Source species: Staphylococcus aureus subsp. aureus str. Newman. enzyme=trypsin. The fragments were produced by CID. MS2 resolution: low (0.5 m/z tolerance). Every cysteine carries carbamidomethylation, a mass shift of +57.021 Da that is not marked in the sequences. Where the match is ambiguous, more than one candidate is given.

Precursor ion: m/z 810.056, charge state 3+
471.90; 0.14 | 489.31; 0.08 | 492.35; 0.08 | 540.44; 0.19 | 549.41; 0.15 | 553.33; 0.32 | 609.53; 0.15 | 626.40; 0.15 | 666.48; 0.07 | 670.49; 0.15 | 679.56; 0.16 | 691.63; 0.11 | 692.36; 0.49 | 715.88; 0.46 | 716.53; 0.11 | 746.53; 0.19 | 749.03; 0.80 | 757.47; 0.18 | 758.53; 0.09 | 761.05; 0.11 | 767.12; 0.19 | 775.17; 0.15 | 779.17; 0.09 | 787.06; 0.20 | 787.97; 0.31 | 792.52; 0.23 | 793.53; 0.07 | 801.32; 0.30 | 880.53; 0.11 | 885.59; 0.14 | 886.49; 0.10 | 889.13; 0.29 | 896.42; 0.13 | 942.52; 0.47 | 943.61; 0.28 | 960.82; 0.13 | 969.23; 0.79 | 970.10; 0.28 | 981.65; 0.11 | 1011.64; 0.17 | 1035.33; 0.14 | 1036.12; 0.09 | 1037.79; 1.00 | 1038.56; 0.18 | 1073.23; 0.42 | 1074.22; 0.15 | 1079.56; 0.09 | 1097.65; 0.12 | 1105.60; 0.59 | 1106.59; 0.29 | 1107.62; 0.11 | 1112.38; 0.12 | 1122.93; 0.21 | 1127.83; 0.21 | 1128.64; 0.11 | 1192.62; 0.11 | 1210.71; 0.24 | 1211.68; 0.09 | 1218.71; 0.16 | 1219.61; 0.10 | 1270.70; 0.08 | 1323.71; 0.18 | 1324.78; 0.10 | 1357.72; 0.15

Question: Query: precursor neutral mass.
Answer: A neutral mass of 2427.146 Da follows from (m/z − 1.00728) × 3.

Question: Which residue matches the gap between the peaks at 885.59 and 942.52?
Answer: The residue mass of glycine (G) is 57.02, which matches the gap of 56.93.

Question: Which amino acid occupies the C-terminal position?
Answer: Residue: arginine (R).

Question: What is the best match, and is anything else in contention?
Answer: AIVAHCEDNSLIYGGAMHEGKR
Reliability: confident, 99%

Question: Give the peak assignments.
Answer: 471.90 -> y9²⁺, 489.31 -> y4, 492.35 -> b5, 549.41 -> b10²⁺, 553.33 -> y10²⁺, 626.40 -> y5, 666.48 -> y12²⁺, 692.36 -> y18³⁺, 715.88 -> y19³⁺, 749.03 -> y20³⁺, 757.47 -> y6, 758.53 -> y6 13C, 767.12 -> y14²⁺, 801.32 -> b15²⁺, 885.59 -> y8, 886.49 -> y8 13C, 889.13 -> y16²⁺, 896.42 -> b8, 942.52 -> y9, 943.61 -> y9 13C, 969.23 -> y17²⁺, 1035.33 -> b19²⁺, 1037.79 -> y18²⁺, 1073.23 -> y19²⁺, 1079.56 -> b10-H2O, 1097.65 -> b10, 1105.60 -> y10, 1106.59 -> y10 13C, 1122.93 -> y20²⁺, 1127.83 -> b21²⁺, 1192.62 -> b11-H2O, 1210.71 -> b11, 1211.68 -> b11 13C, 1218.71 -> y11, 1219.61 -> y11 13C, 1323.71 -> b12, 1324.78 -> b12 13C

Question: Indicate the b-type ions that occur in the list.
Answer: b5, b8, b10, b11, b12, b15, b19 and b21.

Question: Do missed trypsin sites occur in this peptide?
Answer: It contains 1, located after K21.

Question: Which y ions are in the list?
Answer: y4, y5, y6, y8, y9, y10, y11, y12, y14, y16, y17, y18, y19 and y20.

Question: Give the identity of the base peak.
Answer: That's y18²⁺ at m/z 1037.79, in other words the last 18 residues (HCEDNSLIYGGAMHEGKR), charge 2+.